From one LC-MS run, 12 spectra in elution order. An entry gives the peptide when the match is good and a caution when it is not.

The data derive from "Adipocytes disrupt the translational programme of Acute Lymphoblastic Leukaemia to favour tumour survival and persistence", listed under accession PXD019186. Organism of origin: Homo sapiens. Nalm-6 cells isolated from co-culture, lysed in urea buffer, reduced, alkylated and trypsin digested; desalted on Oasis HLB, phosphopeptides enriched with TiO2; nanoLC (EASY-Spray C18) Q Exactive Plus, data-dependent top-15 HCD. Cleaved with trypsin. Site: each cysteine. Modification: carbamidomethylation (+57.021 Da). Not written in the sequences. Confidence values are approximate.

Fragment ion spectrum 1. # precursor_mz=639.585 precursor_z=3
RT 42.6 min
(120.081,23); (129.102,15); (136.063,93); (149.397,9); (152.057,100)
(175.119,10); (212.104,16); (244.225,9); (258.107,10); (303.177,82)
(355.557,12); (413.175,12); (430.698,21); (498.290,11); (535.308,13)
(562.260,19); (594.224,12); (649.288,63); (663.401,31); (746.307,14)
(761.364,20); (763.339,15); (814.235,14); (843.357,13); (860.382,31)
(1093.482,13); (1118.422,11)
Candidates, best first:
1. STSHTS(+79.97)DFNPNSGSDQR 35%
2. STSHT(+79.97)SDFNPNSGSDQR 15%
3. STS(+79.97)HTSDFNPNSGSDQR 15%
4. S(+79.97)TSHTSDFNPNSGSDQR 15%
The fragments leave the site open.
Matched peaks for the leading candidate:
y1 175.119
y2 303.177
y5 562.260
y6 649.288
y7 763.339
y8 860.382
y8++ 430.698
b4 413.175
y7-NH3 746.307
y8-NH3 843.357
b3-H2O 258.107
int NP 212.104
immonium F 120.081

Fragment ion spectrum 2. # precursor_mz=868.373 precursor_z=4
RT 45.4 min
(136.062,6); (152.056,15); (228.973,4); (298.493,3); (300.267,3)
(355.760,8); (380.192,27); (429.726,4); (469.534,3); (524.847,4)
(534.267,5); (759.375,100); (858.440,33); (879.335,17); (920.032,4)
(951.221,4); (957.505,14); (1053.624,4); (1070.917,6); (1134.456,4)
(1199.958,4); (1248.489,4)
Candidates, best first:
1. SSSQRS(+79.97)PS(+79.97)PGPNHTSNSSNASNATVVPQNSSAR 15%
2. S(+79.97)SSQRSPS(+79.97)PGPNHTSNSSNASNATVVPQNSSAR 5%
3. SS(+79.97)SQRSPS(+79.97)PGPNHTSNSSNASNATVVPQNSSAR 5%
4. SS(+79.97)SQRS(+79.97)PSPGPNHTSNSSNASNATVVPQNSSAR 5%
The fragments leave the site open.
Matched peaks for the leading candidate:
y5 534.267
y7 759.375
y7++ 380.192
y8 858.440
y8++ 429.726
y9 957.505
b20++ 1070.917
b8-H3PO4 879.335
b24-H2O++ 1248.489

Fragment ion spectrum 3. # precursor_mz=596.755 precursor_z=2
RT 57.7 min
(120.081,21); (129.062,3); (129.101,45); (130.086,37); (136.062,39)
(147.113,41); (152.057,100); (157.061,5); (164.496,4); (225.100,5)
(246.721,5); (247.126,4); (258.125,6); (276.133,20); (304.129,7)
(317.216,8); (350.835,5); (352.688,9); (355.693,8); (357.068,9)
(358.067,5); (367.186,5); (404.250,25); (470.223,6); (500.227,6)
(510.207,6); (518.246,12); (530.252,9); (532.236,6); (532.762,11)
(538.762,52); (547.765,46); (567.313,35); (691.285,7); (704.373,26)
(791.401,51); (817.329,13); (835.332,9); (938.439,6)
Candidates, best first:
1. S(+79.97)SFSHYSGLK 60%
2. SS(+79.97)FSHYSGLK 40%
The fragments leave the site open.
Matched peaks for the leading candidate:
y1 147.113
y3 317.216
y4 404.250
y5 567.313
y6 704.373
y6++ 352.688
y7 791.401
y1-H2O 129.101
y1-NH3 130.086
b2-H3PO4 157.061
b3-H3PO4 304.129
b6-H3PO4 691.285
b8-H3PO4 835.332
precursor-H3PO4++ 547.765
int SH 225.100
immonium F 120.081

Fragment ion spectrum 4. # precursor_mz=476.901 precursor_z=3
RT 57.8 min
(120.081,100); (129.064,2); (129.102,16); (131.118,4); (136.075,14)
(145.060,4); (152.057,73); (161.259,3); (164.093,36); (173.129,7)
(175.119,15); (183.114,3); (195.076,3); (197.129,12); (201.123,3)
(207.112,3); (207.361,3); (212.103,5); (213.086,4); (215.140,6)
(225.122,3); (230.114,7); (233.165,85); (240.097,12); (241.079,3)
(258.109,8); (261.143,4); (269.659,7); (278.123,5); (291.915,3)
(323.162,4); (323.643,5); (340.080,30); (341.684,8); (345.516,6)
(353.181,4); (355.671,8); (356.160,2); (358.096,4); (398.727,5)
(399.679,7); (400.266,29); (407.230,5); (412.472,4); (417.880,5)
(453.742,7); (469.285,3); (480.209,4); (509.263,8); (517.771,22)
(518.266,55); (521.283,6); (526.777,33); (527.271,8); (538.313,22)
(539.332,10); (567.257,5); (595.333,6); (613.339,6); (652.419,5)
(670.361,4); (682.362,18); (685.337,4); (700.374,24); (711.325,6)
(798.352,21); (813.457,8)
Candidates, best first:
1. FIQELSGSS(+79.97)PKR 95%
PTMs: phosphorylation on S9
Matched peaks:
y1 175.119
y3 400.266
y4 567.257
y6 711.325
y6++ 356.160
y7 798.352
y7++ 399.679
b4 518.266
y4-H3PO4 469.285
y8-H3PO4 813.457
y8-H3PO4++ 407.230
b5-H2O 613.339
b6-H2O 700.374
a2 233.165
int SG 145.060
int LS-CO 173.129
int LS-H2O 183.114
int LS 201.123
int QE-CO 230.114
int QE-H2O 240.097
int QE 258.109
immonium F 120.081

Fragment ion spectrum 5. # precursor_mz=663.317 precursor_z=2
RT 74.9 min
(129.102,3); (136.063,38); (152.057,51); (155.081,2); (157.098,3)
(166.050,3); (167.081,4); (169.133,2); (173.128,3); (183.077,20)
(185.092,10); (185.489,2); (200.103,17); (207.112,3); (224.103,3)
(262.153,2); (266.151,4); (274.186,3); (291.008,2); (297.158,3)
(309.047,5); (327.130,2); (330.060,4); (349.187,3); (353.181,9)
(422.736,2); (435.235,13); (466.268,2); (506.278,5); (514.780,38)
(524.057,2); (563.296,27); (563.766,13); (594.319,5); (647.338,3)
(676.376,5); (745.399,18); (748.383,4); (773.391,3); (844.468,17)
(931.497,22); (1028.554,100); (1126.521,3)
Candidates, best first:
1. AQPSVS(+79.97)LGAPYR 99%
PTMs: phosphorylation on S6
Matched peaks:
y3 435.235
y4 506.278
y5 563.296
y6 676.376
y10 1126.521
y10++ 563.766
b2 200.103
b3 297.158
y7-H3PO4 745.399
y8-H3PO4 844.468
y8-H3PO4++ 422.736
y9-H3PO4 931.497
y10-H3PO4 1028.554
y10-H3PO4++ 514.780
b2-NH3 183.077
int PS-CO 157.098
int PS-H2O 167.081
int PS 185.092

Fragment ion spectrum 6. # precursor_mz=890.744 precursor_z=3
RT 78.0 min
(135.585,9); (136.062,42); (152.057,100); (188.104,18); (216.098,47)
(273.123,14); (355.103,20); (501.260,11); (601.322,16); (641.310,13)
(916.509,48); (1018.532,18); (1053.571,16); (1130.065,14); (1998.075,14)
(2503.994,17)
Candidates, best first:
1. NTGVS(+79.97)PASRPS(+79.97)PGTPTSPSNLTSGLK 15%
2. NTGVS(+79.97)PASRPSPGTPTS(+79.97)PSNLTSGLK 10%
3. NTGVSPASRPS(+79.97)PGTPTS(+79.97)PSNLTSGLK 10%
4. NTGVS(+79.97)PASRPSPGT(+79.97)PTSPSNLTSGLK 5%
The fragments leave the site open.
Matched peaks for the leading candidate:
y9 916.509
y12++ 601.322
b2 216.098
b3 273.123
a2 188.104

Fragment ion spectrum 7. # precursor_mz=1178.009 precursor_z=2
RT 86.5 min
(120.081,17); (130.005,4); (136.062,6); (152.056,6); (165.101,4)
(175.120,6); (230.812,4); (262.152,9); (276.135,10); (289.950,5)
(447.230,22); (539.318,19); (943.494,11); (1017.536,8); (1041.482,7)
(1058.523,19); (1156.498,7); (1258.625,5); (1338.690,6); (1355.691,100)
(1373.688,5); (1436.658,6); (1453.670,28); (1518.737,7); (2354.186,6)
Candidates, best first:
1. FQSDSSSYPTVDSNS(+79.97)LLGQSR 60%
2. FQSDSSSYPTVDS(+79.97)NSLLGQSR 30%
The fragments leave the site open.
Matched peaks for the leading candidate:
y1 175.120
y2 262.152
y4 447.230
y9 1041.482
y10 1156.498
y13 1453.670
b2 276.135
y9-H3PO4 943.494
y10-H3PO4 1058.523
y12-H3PO4 1258.625
y13-H3PO4 1355.691
y13-NH3 1436.658
y14-H3PO4 1518.737
immonium F 120.081

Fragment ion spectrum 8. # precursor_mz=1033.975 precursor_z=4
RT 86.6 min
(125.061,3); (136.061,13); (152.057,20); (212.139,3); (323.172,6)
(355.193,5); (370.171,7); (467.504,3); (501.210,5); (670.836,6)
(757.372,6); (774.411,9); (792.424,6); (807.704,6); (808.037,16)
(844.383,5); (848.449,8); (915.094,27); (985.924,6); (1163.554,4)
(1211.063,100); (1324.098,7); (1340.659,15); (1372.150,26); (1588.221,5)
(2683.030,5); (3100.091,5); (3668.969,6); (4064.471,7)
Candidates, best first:
1. SGPIS(+79.97)PASIPGSQMPPQPPGSQSESSSHPALSQSPMPQER 35%
2. SGPISPAS(+79.97)IPGSQMPPQPPGSQSESSSHPALSQSPMPQER 15%
3. SGPISPASIPGS(+79.97)QMPPQPPGSQSESSSHPALSQSPMPQER 10%
The fragments leave the site open.
Matched peaks for the leading candidate:
y6 757.372
y7 844.383
y12 1340.659
y12++ 670.836
y23++ 1211.063
y23+++ 807.704
y26++ 1372.150
y26+++ 915.094
b4 355.193
b9-H3PO4 792.424
int PPQ 323.172
int PGSQ 370.171
int PGSQM 501.210
y23+++ isotope 808.037

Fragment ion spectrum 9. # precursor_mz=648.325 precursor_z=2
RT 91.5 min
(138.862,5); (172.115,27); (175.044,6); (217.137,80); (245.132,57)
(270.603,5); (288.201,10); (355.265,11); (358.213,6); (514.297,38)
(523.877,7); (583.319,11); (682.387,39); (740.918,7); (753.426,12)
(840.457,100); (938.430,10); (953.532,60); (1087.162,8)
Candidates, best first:
1. MLISAVS(+79.97)PEIR 99%
PTMs: phosphorylation on S7
Matched peaks:
y2 288.201
y4 514.297
y8 938.430
b2 245.132
b3 358.213
y5-H3PO4 583.319
y6-H3PO4 682.387
y7-H3PO4 753.426
y8-H3PO4 840.457
y9-H3PO4 953.532
a2 217.137

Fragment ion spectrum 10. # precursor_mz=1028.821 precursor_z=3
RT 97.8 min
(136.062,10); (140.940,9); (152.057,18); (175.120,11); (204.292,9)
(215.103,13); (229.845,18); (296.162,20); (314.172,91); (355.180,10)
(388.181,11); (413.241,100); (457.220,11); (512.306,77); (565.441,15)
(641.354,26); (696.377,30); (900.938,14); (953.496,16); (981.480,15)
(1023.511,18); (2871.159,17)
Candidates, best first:
1. (+42.01)-ATVVVEATEPEPSGSIANPAASTS(+79.97)PSLSHR 65%
2. (+42.01)-ATVVVEATEPEPSGSIANPAAS(+79.97)TSPSLSHR 10%
3. (+42.01)-ATVVVEATEPEPSGSIANPAAST(+79.97)SPSLSHR 10%
The fragments leave the site open.
Matched peaks for the leading candidate:
y1 175.120
y6 696.377
b2 215.103
b3 314.172
b4 413.241
b5 512.306
b6 641.354
y9-H3PO4 953.496
b3-H2O 296.162

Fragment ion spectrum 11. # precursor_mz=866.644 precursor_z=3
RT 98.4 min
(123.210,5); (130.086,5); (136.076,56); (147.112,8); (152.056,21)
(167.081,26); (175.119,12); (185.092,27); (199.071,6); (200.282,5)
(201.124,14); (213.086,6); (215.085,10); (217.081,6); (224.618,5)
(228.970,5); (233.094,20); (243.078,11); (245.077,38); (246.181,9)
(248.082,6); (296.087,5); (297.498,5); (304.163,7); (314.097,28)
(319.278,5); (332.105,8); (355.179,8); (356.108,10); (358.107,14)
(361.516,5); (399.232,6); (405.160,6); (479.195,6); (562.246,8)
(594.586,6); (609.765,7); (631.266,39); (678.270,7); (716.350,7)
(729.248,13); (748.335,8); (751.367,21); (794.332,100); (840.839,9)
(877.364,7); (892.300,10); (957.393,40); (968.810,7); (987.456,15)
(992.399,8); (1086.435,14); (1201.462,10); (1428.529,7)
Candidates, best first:
1. EMDES(+79.97)LANLSEDEYYS(+79.97)EEER 50%
2. EMDESLANLS(+79.97)EDEYYS(+79.97)EEER 40%
The fragments leave the site open.
Matched peaks for the leading candidate:
y1 175.119
y2 304.163
y4 562.246
y5 729.248
y6 892.300
y5-H3PO4 631.266
y6-H3PO4 794.332
y7-H3PO4 957.393
y7-H3PO4++ 479.195
y8-H3PO4 1086.435
y9-H3PO4 1201.462
b2-H2O 243.078
b3-H2O 358.107
a2 233.094
int SE-H2O 199.071
int LS 201.124
int SE 217.081
int DE 245.077
immonium Y 136.076

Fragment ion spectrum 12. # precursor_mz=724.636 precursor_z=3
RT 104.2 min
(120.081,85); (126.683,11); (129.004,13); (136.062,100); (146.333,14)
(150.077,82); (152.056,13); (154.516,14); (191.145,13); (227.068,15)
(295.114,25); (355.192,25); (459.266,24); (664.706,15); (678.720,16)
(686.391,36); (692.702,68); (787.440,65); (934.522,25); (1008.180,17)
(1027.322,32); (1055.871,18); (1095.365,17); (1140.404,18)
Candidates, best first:
1. KDSDTES(+79.97)S(+79.97)DLFTNLNLGR 20%
2. KDS(+79.97)DTES(+79.97)SDLFTNLNLGR 20%
3. KDS(+79.97)DTESS(+79.97)DLFTNLNLGR 15%
4. KDSDT(+79.97)ES(+79.97)SDLFTNLNLGR 15%
The fragments leave the site open.
Matched peaks for the leading candidate:
y4 459.266
y6 686.391
y7 787.440
y8 934.522
b9-H3PO4 1027.322
b10-H3PO4 1140.404
immonium F 120.081